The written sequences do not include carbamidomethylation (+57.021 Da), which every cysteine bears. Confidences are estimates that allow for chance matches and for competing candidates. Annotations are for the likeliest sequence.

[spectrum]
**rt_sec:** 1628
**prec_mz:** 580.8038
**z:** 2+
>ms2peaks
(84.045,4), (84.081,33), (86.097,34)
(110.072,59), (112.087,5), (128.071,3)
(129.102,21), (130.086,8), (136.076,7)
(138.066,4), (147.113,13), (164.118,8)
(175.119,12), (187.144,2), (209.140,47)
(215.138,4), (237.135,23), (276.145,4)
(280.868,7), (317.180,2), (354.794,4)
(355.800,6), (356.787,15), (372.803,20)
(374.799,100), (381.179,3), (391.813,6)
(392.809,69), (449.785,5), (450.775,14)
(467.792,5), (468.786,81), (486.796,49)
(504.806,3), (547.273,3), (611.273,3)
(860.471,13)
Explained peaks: 147.11 y1, 381.18 y3, 611.27 y5, 237.14 b2, 129.10 y1-H2O, 130.09 y1-NH3, 317.18 y3-CH4SO, 547.27 y5-CH4SO, 860.47 y8-CH4SO, 209.14 a2, 84.05 imm E-H2O, 84.08 imm K-NH3, 86.10 imm L/I, 110.07 imm H
Top hit: HVTLVTEM[Oxidation]SK - 0.90
Molecular formula: C49H85N13O17S
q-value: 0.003
Measured neutral mass: 1159.593 Da
Order not shown by the fragments: H1-V2, T3-V5, T6-E7, M8-S9

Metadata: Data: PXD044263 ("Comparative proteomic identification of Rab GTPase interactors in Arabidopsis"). Species: Arabidopsis thaliana. Sample conditions: strain: Col-0; material: roots; treatment: naphthyl acetic acid; dose: 5 µM; time: 3 days after treatment (17 days growth); medium: 0.3x Murashige and Skoog, 1% sucrose, liquid; extract: anti-GFP co-immunoprecipitation of crosslinked microsomes. The digestion used trypsin. The experiment used Q Exactive as its mass spectrometer.